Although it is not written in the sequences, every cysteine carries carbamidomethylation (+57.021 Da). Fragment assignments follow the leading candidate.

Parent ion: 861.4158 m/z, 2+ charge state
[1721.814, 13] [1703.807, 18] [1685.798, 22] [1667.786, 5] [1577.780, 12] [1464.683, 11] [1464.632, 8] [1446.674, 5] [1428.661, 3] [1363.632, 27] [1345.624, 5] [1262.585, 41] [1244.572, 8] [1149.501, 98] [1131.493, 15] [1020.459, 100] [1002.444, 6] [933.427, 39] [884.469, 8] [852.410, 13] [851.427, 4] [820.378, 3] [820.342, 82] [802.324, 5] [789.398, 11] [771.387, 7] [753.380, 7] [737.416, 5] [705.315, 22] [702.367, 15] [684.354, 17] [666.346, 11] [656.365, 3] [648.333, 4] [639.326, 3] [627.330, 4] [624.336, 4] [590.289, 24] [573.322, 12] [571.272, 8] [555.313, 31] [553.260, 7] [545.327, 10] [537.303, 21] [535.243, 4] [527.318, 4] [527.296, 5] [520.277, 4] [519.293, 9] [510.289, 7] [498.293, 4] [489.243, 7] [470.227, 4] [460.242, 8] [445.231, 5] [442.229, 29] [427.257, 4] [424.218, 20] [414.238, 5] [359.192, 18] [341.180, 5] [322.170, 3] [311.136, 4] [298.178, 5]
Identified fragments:
* 341.180 = b4-H2O+
* 359.192 = b4+
* 442.229 = b5-H2O+
* 445.231 = int TTLE
* 460.242 = b5+
* 489.243 = y4+
* 545.327 = a6+
* 555.313 = b6-H2O+
* 573.322 = b6+
* 590.289 = y5+
* 684.354 = b7-H2O+
* 702.367 = b7+
* 705.315 = y6+
* 771.387 = b8-H2O+
* 789.398 = b8+
* 802.324 = y7-H2O+
* 820.342 = y7+
* 852.410 = precursor-H2O++
* 884.469 = b9-H2O+
* 933.427 = y8+
* 1002.444 = y9-H2O+
* 1020.459 = y9+
* 1131.493 = y10-H2O+
* 1149.501 = y10+
* 1244.572 = y11-H2O+
* 1262.585 = y11+
* 1345.624 = y12-H2O+
* 1363.632 = y12+
* 1446.674 = y13-H2O+
* 1464.683 = y13+
* 1721.814 = precursor+
Top hit: GSLTTLESIDDTQEGR
Estimated confidence: confident, 99%
Lower-ranked matches: none found
Modifications: none
Formula: C69H116N20O31
Theoretical neutral mass: 1720.8115 Da
Precursor mass error: +3.2 ppm
Share of listed intensity explained: 75%
From protein: C3/C5 convertase (LOC116064868, A0A8C9YEC5)
Location: 230-245
Precursor neutral mass: 1720.817 Da

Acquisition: Enzymatic digestion was performed using trypsin. MS used: timsTOF Pro.